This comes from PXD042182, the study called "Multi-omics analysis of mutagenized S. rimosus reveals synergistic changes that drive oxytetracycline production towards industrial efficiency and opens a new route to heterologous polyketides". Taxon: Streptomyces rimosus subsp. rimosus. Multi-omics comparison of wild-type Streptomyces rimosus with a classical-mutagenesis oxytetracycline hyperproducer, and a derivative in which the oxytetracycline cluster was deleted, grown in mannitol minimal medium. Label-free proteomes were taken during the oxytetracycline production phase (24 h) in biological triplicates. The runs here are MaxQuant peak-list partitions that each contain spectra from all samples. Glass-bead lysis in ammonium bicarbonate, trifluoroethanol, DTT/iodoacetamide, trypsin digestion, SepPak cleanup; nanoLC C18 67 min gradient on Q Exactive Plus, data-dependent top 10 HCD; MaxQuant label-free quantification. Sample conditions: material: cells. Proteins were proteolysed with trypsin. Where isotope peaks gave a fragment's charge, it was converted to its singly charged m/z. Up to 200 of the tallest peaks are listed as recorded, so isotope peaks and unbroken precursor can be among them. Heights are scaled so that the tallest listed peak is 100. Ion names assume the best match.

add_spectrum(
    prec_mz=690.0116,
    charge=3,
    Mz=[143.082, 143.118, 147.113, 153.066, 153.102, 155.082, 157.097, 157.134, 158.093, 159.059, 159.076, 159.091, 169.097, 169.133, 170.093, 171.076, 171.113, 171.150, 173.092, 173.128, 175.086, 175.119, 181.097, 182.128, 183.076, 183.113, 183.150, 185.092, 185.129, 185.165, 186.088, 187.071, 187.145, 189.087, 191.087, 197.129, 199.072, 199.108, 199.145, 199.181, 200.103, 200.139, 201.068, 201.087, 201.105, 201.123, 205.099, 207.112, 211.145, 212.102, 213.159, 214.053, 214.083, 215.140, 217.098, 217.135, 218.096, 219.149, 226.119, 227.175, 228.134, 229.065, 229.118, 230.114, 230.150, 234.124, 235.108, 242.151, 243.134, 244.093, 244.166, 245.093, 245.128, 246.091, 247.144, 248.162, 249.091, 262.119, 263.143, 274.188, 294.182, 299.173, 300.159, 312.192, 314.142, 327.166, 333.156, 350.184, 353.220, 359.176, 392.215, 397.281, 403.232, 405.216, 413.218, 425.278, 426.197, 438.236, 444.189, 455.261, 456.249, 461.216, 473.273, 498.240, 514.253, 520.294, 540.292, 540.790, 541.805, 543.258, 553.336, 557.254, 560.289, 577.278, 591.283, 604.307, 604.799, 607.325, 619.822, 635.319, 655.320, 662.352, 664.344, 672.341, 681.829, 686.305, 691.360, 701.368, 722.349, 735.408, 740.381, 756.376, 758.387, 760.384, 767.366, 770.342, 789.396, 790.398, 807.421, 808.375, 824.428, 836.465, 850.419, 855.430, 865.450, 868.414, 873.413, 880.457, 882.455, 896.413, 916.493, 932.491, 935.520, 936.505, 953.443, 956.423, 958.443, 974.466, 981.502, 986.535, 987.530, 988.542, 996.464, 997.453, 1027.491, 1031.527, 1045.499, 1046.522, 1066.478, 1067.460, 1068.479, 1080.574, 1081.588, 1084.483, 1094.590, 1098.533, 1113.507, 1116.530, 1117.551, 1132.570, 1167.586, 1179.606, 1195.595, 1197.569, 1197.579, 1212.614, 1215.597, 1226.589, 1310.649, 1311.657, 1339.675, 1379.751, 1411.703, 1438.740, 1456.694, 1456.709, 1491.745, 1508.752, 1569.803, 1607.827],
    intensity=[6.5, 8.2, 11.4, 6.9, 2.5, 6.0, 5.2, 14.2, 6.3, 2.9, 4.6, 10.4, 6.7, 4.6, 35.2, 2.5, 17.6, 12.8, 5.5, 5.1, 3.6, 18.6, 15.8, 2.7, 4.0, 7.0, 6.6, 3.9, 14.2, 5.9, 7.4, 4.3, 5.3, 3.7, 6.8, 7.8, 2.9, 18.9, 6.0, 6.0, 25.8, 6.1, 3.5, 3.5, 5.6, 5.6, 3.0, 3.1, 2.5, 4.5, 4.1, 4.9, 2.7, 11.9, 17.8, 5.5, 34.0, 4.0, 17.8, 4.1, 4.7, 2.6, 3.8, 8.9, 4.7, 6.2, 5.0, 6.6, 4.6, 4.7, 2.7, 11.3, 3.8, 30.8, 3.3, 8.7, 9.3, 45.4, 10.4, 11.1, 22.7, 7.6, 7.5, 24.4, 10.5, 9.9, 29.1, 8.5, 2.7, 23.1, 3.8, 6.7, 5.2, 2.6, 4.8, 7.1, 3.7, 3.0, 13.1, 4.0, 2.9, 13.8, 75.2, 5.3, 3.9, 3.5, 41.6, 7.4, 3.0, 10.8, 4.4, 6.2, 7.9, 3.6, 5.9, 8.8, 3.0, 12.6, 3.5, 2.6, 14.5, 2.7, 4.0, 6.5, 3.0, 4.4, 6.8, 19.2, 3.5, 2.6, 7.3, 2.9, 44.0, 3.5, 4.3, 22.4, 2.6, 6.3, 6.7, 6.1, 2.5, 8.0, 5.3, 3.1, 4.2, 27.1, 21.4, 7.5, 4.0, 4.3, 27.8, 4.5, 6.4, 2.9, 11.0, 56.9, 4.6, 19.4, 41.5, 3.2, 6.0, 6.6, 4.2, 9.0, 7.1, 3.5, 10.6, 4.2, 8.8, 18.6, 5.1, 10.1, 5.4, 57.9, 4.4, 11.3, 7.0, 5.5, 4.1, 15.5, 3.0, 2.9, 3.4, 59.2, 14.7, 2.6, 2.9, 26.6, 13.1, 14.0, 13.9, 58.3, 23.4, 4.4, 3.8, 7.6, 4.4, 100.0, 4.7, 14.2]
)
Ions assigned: 1508.752 y12, 1197.569 y9, 1084.483 y8, 956.423 y7, 262.119 b2, 758.387 b7, 540.292 y4, 333.156 b3, 312.192 int. PTI, 1411.703 y11, 294.182 int. PTI-H2O, 770.342 y6, 175.119 y1, 1067.460 y8-NH3, 655.320 y5, 1607.827 y13, 1311.657 y10 iso1, 461.216 b4, 444.189 b4-NH3, 1310.649 y10, 245.093 b2-NH3, 274.188 y2, 543.258 b5-NH3, 159.091 imm. W, 1066.478 y8-H2O, 560.289 b5, 299.173 int. AQV, 740.381 b7-H2O, 425.278 int. PTII, 158.093 y1-NH3, 234.124 a2, 403.232 y3, 413.218 int. NAQV, 553.336 int. PTIIQ, 1094.590 b10-H2O
Candidate peptides: {"FNAQVPTIIQWDDHEVR": "99%"}
Modifications: none
Chemical formula: C93H138N26O28
Calculated mass: 2067.0174 Da
Matched intensity: 36%
From protein: Alkaline phosphatase D (phoD2, A0ABY3ZCH2)
Position in protein: 253-269
Protein's organism: Streptomyces rimosus
Order taken from the database: F1-N2